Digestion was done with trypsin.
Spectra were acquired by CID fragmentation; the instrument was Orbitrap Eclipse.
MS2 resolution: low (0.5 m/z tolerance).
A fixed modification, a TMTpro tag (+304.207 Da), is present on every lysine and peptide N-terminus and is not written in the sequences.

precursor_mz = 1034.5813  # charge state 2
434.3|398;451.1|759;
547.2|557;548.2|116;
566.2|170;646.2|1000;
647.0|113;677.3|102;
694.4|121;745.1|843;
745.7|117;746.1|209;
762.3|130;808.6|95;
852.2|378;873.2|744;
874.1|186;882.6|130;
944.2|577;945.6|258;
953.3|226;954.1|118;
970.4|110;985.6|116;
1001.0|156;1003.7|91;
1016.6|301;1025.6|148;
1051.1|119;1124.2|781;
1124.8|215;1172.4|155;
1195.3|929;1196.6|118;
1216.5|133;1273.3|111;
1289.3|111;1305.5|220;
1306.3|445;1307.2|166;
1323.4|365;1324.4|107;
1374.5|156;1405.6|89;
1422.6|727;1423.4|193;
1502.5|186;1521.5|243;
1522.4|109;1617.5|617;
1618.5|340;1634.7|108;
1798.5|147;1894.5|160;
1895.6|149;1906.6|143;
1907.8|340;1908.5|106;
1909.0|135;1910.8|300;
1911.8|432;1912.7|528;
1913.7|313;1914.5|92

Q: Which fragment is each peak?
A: b1 at 434.3, y1 at 451.1, b2 at 547.2, b2 isotope at 548.2, y2 at 566.2, b3 at 646.2, b3 isotope at 647.0, b4 at 745.1, y5 at 852.2, b5 at 873.2, b5 isotope at 874.1, b6 at 944.2, y6 at 953.3, y6 isotope at 954.1, precursor-H2O++ at 1025.6, y8 at 1124.2, y9 at 1195.3, b9 at 1216.5, b10 at 1273.3, y10-H2O at 1305.5, y10 at 1323.4, y10 isotope at 1324.4, b11 at 1374.5, y11-NH3 at 1405.6, y11 at 1422.6, y11 isotope at 1423.4, b12 at 1502.5, y12 at 1521.5, y12 isotope at 1522.4, b13 at 1617.5, b13 isotope at 1618.5, y13 at 1634.7

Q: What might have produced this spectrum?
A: ELVVQAGNTGTQDK (0.99)

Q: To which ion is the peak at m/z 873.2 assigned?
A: For m/z 873.2, the assignment is b5: the first 5 residues (ELVVQ), charge 1+.

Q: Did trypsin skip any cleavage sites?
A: None present.

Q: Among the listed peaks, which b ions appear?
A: b1, b2, b3, b4, b5, b6, b9, b10, b11, b12 and b13.

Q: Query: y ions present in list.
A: y1, y2, y5, y6, y8, y9, y10, y11, y12 and y13.